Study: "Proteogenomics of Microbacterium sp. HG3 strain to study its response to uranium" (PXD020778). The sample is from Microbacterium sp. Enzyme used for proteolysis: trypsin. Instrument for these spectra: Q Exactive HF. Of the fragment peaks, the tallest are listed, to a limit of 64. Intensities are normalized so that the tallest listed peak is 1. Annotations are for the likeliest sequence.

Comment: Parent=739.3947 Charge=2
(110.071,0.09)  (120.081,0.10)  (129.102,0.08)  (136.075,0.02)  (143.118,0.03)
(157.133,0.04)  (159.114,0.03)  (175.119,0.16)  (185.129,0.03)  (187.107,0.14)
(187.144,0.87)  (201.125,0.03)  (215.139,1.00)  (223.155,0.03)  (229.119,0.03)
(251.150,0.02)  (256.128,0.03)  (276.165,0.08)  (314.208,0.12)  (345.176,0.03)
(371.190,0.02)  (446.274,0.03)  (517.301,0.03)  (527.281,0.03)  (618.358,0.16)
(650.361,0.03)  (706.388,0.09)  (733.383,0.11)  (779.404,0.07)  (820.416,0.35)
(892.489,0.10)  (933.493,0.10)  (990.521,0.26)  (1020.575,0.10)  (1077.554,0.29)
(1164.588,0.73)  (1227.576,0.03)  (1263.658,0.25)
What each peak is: 175.119: y1, 276.165: y2, 446.274: y4, 618.358: y6, 733.383: y7, 820.416: y8, 933.493: y9, 990.521: y10, 1077.554: y11, 1164.588: y12, 1263.658: y13, 215.139: b2, 314.208: b3, 527.281: b6-H2O, 187.144: a2, 201.125: int(LS)
Interpretation: TLVSSGLSDTAAVTR - 99%
Chemical formula: C61H108N18O24; Explained intensity: 80%; Measured neutral mass: 1476.775 Da; Residues the ladder does not order: T1-L2, T10-A11, A12-V13
Likely interfering peptide: VSGTLKLELAQYR [z=2] - 187.107: b2, 345.176: b4, 650.361: y5, 779.404: y6, 892.489: y7